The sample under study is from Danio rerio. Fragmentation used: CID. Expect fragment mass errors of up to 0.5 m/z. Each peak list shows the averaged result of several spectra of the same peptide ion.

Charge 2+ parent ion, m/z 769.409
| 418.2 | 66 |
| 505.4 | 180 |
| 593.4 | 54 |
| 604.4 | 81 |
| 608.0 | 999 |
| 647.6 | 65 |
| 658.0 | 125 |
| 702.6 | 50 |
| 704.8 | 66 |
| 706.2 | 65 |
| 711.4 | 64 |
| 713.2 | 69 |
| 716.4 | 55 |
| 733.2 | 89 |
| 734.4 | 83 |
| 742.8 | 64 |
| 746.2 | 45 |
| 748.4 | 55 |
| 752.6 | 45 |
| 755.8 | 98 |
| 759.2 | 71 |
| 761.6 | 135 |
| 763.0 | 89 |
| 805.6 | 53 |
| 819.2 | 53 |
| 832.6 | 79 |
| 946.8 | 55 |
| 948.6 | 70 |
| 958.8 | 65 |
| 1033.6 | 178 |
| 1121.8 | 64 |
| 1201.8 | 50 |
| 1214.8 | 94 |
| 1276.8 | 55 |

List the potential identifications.
E(pyro)IVPGDIVEVSVGDK
Confidence in the match: 99%

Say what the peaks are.
418.2 is y4, 505.4 is y5, 593.4 is b6, 604.4 is y6, 608.0 is y12++, 716.4 is y7-NH3, 733.2 is y7, 805.6 is b8, 832.6 is y8, 1033.6 is b10, 1201.8 is b12-H2O, 1214.8 is y12, 1276.8 is b13

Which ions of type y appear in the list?
y4, y5, y6, y7, y8 and y12.

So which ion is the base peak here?
At m/z 608.0: y12++, corresponding to the last 12 residues (PGDIVEVSVGDK), charge 2+.

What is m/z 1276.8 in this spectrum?
The peak at m/z 1276.8 is the ion b13, which here means the first 13 residues (EIVPGDIVEVSVG), charge 1+.